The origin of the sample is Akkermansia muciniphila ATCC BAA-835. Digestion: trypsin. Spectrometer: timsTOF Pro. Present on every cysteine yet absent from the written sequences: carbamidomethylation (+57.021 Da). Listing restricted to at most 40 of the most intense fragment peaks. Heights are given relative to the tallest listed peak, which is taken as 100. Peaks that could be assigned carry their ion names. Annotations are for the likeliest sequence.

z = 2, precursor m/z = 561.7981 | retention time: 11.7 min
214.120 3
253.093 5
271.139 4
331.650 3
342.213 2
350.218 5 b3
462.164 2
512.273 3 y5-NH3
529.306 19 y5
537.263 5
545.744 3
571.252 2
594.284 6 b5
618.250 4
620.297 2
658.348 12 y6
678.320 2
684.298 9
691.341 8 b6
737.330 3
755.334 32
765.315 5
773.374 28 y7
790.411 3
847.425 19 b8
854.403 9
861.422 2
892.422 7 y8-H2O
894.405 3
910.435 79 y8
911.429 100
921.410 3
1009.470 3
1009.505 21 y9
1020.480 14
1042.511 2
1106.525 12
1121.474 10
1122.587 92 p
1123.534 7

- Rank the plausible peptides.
  #1 IVHDEPGVTR (prob. 99%)